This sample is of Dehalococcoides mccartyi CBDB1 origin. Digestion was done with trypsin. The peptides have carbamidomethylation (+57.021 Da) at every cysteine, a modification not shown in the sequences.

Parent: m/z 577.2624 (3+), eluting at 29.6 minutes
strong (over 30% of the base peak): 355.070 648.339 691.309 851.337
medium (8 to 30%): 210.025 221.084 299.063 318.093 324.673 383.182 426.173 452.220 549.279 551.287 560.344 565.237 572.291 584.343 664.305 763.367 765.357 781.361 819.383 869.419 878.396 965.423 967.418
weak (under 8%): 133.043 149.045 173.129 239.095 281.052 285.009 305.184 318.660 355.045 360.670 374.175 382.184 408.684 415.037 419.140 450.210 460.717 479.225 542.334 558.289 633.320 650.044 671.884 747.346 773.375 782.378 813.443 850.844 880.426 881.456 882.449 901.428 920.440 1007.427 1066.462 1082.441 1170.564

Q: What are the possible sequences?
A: DPHTNVTSDDPVM[Oxidation]TGK
Assignment confidence: near certain
Also possible: -

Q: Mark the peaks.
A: y3 at 305.184, y4 at 452.220, y5 at 551.287, y6 at 648.339, y6²⁺ at 324.673, y7 at 763.367, y7²⁺ at 382.184, y8 at 878.396, y9 at 965.423, y10 at 1066.462, b5 at 565.237, b6 at 664.305, b7 at 765.357, b7²⁺ at 383.182, b9 at 967.418, b10 at 1082.441, y6-CH4SO at 584.343, y9-CH4SO at 901.428, b7-H2O at 747.346, b7-H2O²⁺ at 374.175, internal-SDD at 318.093, internal-TSDD at 419.140, internal-PHTN at 450.210, internal-PHTNV at 549.279

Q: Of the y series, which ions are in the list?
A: y3, y4, y5, y6, y7, y8, y9 and y10.

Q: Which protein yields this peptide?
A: Uncharacterized protein (cbdbA176, A0A916NXU7), residues 44 to 59.

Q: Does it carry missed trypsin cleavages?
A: None were missed.

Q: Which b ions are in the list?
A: b5, b6, b7, b9 and b10.